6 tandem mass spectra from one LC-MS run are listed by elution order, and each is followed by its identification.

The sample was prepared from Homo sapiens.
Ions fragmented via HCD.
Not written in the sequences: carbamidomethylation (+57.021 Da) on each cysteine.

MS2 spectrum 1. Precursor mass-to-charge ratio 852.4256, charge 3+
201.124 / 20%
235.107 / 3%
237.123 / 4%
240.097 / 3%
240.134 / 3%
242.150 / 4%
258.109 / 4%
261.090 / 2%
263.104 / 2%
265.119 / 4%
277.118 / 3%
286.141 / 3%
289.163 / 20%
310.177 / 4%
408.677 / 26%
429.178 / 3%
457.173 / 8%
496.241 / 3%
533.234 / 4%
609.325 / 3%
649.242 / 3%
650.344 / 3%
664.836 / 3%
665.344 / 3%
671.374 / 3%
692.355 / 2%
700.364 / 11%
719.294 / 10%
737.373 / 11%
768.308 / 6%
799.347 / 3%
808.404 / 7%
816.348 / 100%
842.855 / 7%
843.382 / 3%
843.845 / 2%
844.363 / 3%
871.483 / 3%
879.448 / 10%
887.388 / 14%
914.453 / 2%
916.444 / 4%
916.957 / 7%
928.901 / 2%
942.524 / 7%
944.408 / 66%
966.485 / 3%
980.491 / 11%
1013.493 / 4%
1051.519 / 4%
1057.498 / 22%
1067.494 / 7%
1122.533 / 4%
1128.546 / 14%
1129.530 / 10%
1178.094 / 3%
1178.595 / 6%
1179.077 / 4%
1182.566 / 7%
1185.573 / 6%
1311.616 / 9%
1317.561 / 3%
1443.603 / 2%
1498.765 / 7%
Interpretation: TVLGDVNGDKLTDVAIGAPGEEDNR
Conf.: 0.90
Mods: none
Organism: Homo sapiens
Peak annotations:
201.124 / 20% b_2
235.107 / 3% unknown
237.123 / 4% unknown
240.097 / 3% unknown
240.134 / 3% unknown
242.150 / 4% int AIG
258.109 / 4% y_4-H2O++
261.090 / 2% unknown
263.104 / 2% unknown
265.119 / 4% unknown
277.118 / 3% unknown
286.141 / 3% int LGD
289.163 / 20% y_2
310.177 / 4% unknown
408.677 / 26% y_7++
429.178 / 3% unknown
457.173 / 8% unknown
496.241 / 3% unknown
533.234 / 4% y_4
609.325 / 3% unknown
649.242 / 3% unknown
650.344 / 3% unknown
664.836 / 3% b_13++
665.344 / 3% unknown
671.374 / 3% unknown
692.355 / 2% unknown
700.364 / 11% unknown
719.294 / 10% y_6
737.373 / 11% unknown
768.308 / 6% unknown
799.347 / 3% unknown
808.404 / 7% unknown
816.348 / 100% y_7
842.855 / 7% unknown
843.382 / 3% unknown
843.845 / 2% unknown
844.363 / 3% unknown
871.483 / 3% unknown
879.448 / 10% unknown
887.388 / 14% y_8
914.453 / 2% unknown
916.444 / 4% unknown
916.957 / 7% unknown
928.901 / 2% unknown
942.524 / 7% unknown
944.408 / 66% y_9
966.485 / 3% unknown
980.491 / 11% unknown
1013.493 / 4% unknown
1051.519 / 4% unknown
1057.498 / 22% y_10
1067.494 / 7% unknown
1122.533 / 4% unknown
1128.546 / 14% y_11
1129.530 / 10% unknown
1178.094 / 3% y_23++
1178.595 / 6% y_23++ isotope
1179.077 / 4% unknown
1182.566 / 7% b_24-NH3++
1185.573 / 6% unknown
1311.616 / 9% unknown
1317.561 / 3% unknown
1443.603 / 2% unknown
1498.765 / 7% b_15

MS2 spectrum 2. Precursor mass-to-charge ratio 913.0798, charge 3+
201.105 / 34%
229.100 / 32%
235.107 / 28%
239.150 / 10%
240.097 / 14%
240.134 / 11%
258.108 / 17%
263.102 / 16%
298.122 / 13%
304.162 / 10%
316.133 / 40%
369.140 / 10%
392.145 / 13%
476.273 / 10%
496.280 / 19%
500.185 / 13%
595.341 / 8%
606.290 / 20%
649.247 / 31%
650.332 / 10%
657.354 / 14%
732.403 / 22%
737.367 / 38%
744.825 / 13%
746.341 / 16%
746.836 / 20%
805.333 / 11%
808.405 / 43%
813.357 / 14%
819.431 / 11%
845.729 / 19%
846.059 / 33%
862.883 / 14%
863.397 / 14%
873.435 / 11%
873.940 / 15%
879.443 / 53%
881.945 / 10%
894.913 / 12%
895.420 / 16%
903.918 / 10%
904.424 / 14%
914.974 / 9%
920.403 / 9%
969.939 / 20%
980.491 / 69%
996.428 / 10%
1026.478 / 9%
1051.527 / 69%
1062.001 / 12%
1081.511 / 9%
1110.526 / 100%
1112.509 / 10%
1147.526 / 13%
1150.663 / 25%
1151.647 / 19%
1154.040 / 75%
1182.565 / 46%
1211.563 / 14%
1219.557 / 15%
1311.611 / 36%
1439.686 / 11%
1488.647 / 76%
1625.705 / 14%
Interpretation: N(deam)SPMSPALVDVHPEDTQLEENEER
Conf.: 0.95
Mods: deamidation on N1
Organism: Homo sapiens
Peak annotations:
201.105 / 34% unknown
229.100 / 32% unknown
235.107 / 28% unknown
239.150 / 10% unknown
240.097 / 14% unknown
240.134 / 11% unknown
258.108 / 17% unknown
263.102 / 16% unknown
298.122 / 13% int SPM-H2O
304.162 / 10% y_2
316.133 / 40% int SPM
369.140 / 10% unknown
392.145 / 13% unknown
476.273 / 10% unknown
496.280 / 19% int PALVD
500.185 / 13% b_5-H2O
595.341 / 8% int PALVDV
606.290 / 20% unknown
649.247 / 31% unknown
650.332 / 10% unknown
657.354 / 14% unknown
732.403 / 22% unknown
737.367 / 38% unknown
744.825 / 13% y_12++
746.341 / 16% unknown
746.836 / 20% unknown
805.333 / 11% y_6
808.405 / 43% unknown
813.357 / 14% y_13++
819.431 / 11% unknown
845.729 / 19% y_22+++
846.059 / 33% y_22+++ isotope
862.883 / 14% y_14++
863.397 / 14% unknown
873.435 / 11% unknown
873.940 / 15% unknown
879.443 / 53% unknown
881.945 / 10% unknown
894.913 / 12% unknown
895.420 / 16% unknown
903.918 / 10% unknown
904.424 / 14% unknown
914.974 / 9% unknown
920.403 / 9% y_15++
969.939 / 20% y_16++
980.491 / 69% unknown
996.428 / 10% b_10-NH3
1026.478 / 9% y_17++
1051.527 / 69% unknown
1062.001 / 12% y_18++
1081.511 / 9% unknown
1110.526 / 100% y_19++
1112.509 / 10% unknown
1147.526 / 13% y_9
1150.663 / 25% unknown
1151.647 / 19% unknown
1154.040 / 75% y_20++
1182.565 / 46% unknown
1211.563 / 14% unknown
1219.557 / 15% y_21++
1311.611 / 36% y_23++
1439.686 / 11% unknown
1488.647 / 76% y_12
1625.705 / 14% y_13

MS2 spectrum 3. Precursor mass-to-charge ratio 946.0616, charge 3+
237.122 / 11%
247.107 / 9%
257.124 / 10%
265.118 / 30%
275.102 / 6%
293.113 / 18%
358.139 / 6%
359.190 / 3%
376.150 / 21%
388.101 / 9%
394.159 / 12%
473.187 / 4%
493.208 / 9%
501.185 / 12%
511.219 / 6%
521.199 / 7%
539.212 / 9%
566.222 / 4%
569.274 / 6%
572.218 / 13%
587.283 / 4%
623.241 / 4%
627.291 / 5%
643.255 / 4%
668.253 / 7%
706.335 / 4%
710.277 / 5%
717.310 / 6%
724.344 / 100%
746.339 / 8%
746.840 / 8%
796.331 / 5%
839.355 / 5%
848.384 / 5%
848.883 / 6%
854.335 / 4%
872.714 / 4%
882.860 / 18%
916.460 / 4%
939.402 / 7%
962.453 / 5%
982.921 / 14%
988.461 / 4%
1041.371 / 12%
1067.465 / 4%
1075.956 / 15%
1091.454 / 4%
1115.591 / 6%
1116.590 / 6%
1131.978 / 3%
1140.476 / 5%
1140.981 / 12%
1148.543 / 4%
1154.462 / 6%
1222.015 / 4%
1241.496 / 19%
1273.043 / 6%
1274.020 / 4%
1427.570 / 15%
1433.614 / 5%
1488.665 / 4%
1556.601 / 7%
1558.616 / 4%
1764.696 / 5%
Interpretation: EYTYEWSISEDSGPTHDDPPCLTH
Conf.: 0.99
Mods: only the fixed ones
Organism: Homo sapiens
Peak annotations:
237.122 / 11% unknown
247.107 / 9% unknown
257.124 / 10% y_2
265.118 / 30% a_2
275.102 / 6% b_2-H2O
293.113 / 18% b_2
358.139 / 6% unknown
359.190 / 3% unknown
376.150 / 21% b_3-H2O
388.101 / 9% unknown
394.159 / 12% b_3
473.187 / 4% unknown
493.208 / 9% unknown
501.185 / 12% unknown
511.219 / 6% unknown
521.199 / 7% unknown
539.212 / 9% b_4-H2O
566.222 / 4% int YEWS
569.274 / 6% int PPCLT
572.218 / 13% unknown
587.283 / 4% unknown
623.241 / 4% unknown
627.291 / 5% y_5
643.255 / 4% unknown
668.253 / 7% b_5-H2O
706.335 / 4% y_6-H2O
710.277 / 5% unknown
717.310 / 6% y_13++
724.344 / 100% y_6
746.339 / 8% unknown
746.840 / 8% unknown
796.331 / 5% unknown
839.355 / 5% unknown
848.384 / 5% unknown
848.883 / 6% unknown
854.335 / 4% b_6-H2O
872.714 / 4% unknown
882.860 / 18% y_16++
916.460 / 4% unknown
939.402 / 7% y_17++
962.453 / 5% unknown
982.921 / 14% y_18++
988.461 / 4% unknown
1041.371 / 12% unknown
1067.465 / 4% unknown
1075.956 / 15% y_19++
1091.454 / 4% y_9
1115.591 / 6% unknown
1116.590 / 6% unknown
1131.978 / 3% unknown
1140.476 / 5% y_20++
1140.981 / 12% y_20++ isotope
1148.543 / 4% unknown
1154.462 / 6% unknown
1222.015 / 4% y_21++
1241.496 / 19% unknown
1273.043 / 6% unknown
1274.020 / 4% unknown
1427.570 / 15% unknown
1433.614 / 5% y_13
1488.665 / 4% unknown
1556.601 / 7% unknown
1558.616 / 4% unknown
1764.696 / 5% y_16

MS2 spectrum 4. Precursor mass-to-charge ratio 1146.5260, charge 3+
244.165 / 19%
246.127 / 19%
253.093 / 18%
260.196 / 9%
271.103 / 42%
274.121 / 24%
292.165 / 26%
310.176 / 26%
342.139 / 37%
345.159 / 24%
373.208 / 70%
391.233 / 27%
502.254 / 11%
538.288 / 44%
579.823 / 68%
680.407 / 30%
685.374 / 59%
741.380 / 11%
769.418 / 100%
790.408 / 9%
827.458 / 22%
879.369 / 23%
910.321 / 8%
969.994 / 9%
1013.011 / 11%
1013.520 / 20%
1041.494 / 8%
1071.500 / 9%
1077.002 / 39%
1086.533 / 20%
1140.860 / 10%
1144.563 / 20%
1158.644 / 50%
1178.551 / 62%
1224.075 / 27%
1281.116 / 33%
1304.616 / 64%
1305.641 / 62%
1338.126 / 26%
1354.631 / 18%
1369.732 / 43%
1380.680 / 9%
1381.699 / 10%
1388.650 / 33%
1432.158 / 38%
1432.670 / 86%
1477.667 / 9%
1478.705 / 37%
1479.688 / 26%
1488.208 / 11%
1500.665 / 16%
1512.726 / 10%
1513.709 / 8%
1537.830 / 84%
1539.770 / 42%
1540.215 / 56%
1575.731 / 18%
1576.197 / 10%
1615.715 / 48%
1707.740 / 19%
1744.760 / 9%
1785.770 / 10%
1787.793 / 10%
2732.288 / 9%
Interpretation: NSSASQSTDLCDFSGDLDPAPNPPHFPSHVIK
Conf.: 0.90
Mods: only the fixed ones
Organism: Homo sapiens
Peak annotations:
244.165 / 19% unknown
246.127 / 19% unknown
253.093 / 18% unknown
260.196 / 9% y_2
271.103 / 42% b_3-H2O
274.121 / 24% unknown
292.165 / 26% unknown
310.176 / 26% unknown
342.139 / 37% b_4-H2O
345.159 / 24% unknown
373.208 / 70% unknown
391.233 / 27% unknown
502.254 / 11% unknown
538.288 / 44% unknown
579.823 / 68% y_10++
680.407 / 30% y_6
685.374 / 59% y_12++
741.380 / 11% unknown
769.418 / 100% y_14++
790.408 / 9% unknown
827.458 / 22% unknown
879.369 / 23% unknown
910.321 / 8% unknown
969.994 / 9% unknown
1013.011 / 11% y_19++
1013.520 / 20% y_19++ isotope
1041.494 / 8% unknown
1071.500 / 9% unknown
1077.002 / 39% unknown
1086.533 / 20% y_20++
1140.860 / 10% prec-NH3+++
1144.563 / 20% unknown
1158.644 / 50% y_10
1178.551 / 62% unknown
1224.075 / 27% y_22++
1281.116 / 33% unknown
1304.616 / 64% unknown
1305.641 / 62% unknown
1338.126 / 26% y_24++
1354.631 / 18% unknown
1369.732 / 43% y_12
1380.680 / 9% unknown
1381.699 / 10% unknown
1388.650 / 33% y_25++
1432.158 / 38% y_26++
1432.670 / 86% y_26++ isotope
1477.667 / 9% unknown
1478.705 / 37% unknown
1479.688 / 26% unknown
1488.208 / 11% unknown
1500.665 / 16% unknown
1512.726 / 10% unknown
1513.709 / 8% unknown
1537.830 / 84% y_14
1539.770 / 42% unknown
1540.215 / 56% unknown
1575.731 / 18% unknown
1576.197 / 10% unknown
1615.715 / 48% unknown
1707.740 / 19% unknown
1744.760 / 9% unknown
1785.770 / 10% unknown
1787.793 / 10% unknown
2732.288 / 9% unknown

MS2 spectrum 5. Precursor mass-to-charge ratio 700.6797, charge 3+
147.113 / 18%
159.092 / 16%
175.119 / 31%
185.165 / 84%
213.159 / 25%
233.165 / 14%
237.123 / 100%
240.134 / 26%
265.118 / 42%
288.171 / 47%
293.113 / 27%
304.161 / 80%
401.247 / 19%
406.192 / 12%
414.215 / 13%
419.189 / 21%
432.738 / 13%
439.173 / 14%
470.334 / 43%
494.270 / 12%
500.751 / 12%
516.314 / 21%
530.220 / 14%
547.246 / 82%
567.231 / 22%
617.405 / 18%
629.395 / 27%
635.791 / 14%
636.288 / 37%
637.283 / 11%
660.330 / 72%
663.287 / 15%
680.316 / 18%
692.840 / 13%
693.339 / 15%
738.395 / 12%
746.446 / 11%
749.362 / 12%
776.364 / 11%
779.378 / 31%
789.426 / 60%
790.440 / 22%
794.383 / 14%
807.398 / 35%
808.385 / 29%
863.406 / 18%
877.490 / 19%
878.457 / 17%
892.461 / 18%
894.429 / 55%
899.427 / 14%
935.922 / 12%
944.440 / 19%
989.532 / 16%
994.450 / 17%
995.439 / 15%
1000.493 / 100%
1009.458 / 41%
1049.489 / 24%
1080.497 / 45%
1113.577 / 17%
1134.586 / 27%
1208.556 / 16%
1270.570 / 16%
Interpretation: LVDWHQLQADSFIQDER
Conf.: 0.99
Mods: none
Organism: Homo sapiens
Peak annotations:
147.113 / 18% unknown
159.092 / 16% immonium W
175.119 / 31% y_1
185.165 / 84% a_2
213.159 / 25% b_2
233.165 / 14% unknown
237.123 / 100% unknown
240.134 / 26% unknown
265.118 / 42% y_4-H2O++
288.171 / 47% unknown
293.113 / 27% unknown
304.161 / 80% y_2
401.247 / 19% unknown
406.192 / 12% unknown
414.215 / 13% unknown
419.189 / 21% y_3
432.738 / 13% unknown
439.173 / 14% int DWH
470.334 / 43% unknown
494.270 / 12% unknown
500.751 / 12% unknown
516.314 / 21% unknown
530.220 / 14% y_4-NH3
547.246 / 82% y_4
567.231 / 22% int DWHQ
617.405 / 18% unknown
629.395 / 27% unknown
635.791 / 14% unknown
636.288 / 37% unknown
637.283 / 11% unknown
660.330 / 72% y_5
663.287 / 15% unknown
680.316 / 18% unknown
692.840 / 13% unknown
693.339 / 15% unknown
738.395 / 12% unknown
746.446 / 11% unknown
749.362 / 12% unknown
776.364 / 11% unknown
779.378 / 31% b_6
789.426 / 60% unknown
790.440 / 22% unknown
794.383 / 14% unknown
807.398 / 35% y_6
808.385 / 29% unknown
863.406 / 18% unknown
877.490 / 19% unknown
878.457 / 17% unknown
892.461 / 18% b_7
894.429 / 55% y_7
899.427 / 14% unknown
935.922 / 12% y_15-NH3++
944.440 / 19% y_15++
989.532 / 16% unknown
994.450 / 17% unknown
995.439 / 15% unknown
1000.493 / 100% unknown
1009.458 / 41% y_8
1049.489 / 24% unknown
1080.497 / 45% y_9
1113.577 / 17% unknown
1134.586 / 27% unknown
1208.556 / 16% y_10
1270.570 / 16% unknown

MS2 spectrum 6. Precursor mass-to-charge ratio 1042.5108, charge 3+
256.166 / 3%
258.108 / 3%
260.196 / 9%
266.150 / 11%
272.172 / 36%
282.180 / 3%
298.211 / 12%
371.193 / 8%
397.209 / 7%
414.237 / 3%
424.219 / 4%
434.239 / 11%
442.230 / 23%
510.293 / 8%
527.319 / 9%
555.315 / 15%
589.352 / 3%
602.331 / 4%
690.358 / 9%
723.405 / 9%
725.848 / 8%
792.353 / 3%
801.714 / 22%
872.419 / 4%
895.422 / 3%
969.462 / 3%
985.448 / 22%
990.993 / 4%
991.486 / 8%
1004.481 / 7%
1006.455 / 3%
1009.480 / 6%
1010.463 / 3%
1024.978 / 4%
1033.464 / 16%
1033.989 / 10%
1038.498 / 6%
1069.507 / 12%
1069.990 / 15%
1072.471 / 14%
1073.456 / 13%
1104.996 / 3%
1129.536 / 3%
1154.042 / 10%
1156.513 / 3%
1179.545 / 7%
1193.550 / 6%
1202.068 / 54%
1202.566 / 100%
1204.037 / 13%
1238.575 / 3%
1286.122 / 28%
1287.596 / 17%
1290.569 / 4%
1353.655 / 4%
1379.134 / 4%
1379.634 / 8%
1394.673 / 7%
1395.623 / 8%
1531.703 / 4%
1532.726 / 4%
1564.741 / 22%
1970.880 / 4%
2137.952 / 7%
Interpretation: LALAGEPAPPAPAPPEDHPDEEMGFTIDIK
Conf.: 0.90
Mods: none
Organism: Homo sapiens
Peak annotations:
256.166 / 3% int ALA
258.108 / 3% int AGE
260.196 / 9% y_2
266.150 / 11% int PAP
272.172 / 36% unknown
282.180 / 3% unknown
298.211 / 12% b_3
371.193 / 8% int LAGE
397.209 / 7% unknown
414.237 / 3% unknown
424.219 / 4% unknown
434.239 / 11% int PAPPA
442.230 / 23% unknown
510.293 / 8% unknown
527.319 / 9% a_6
555.315 / 15% b_6
589.352 / 3% y_5
602.331 / 4% unknown
690.358 / 9% unknown
723.405 / 9% b_8
725.848 / 8% unknown
792.353 / 3% unknown
801.714 / 22% unknown
872.419 / 4% unknown
895.422 / 3% unknown
969.462 / 3% unknown
985.448 / 22% y_17++
990.993 / 4% unknown
991.486 / 8% unknown
1004.481 / 7% unknown
1006.455 / 3% unknown
1009.480 / 6% unknown
1010.463 / 3% unknown
1024.978 / 4% unknown
1033.464 / 16% unknown
1033.989 / 10% unknown
1038.498 / 6% unknown
1069.507 / 12% y_19++
1069.990 / 15% unknown
1072.471 / 14% unknown
1073.456 / 13% unknown
1104.996 / 3% y_20++
1129.536 / 3% unknown
1154.042 / 10% unknown
1156.513 / 3% unknown
1179.545 / 7% unknown
1193.550 / 6% y_22-NH3++
1202.068 / 54% y_22++
1202.566 / 100% y_22++ isotope
1204.037 / 13% unknown
1238.575 / 3% unknown
1286.122 / 28% y_24++
1287.596 / 17% unknown
1290.569 / 4% unknown
1353.655 / 4% unknown
1379.134 / 4% y_26++
1379.634 / 8% y_26++ isotope
1394.673 / 7% y_12
1395.623 / 8% unknown
1531.703 / 4% y_13
1532.726 / 4% unknown
1564.741 / 22% unknown
1970.880 / 4% unknown
2137.952 / 7% y_19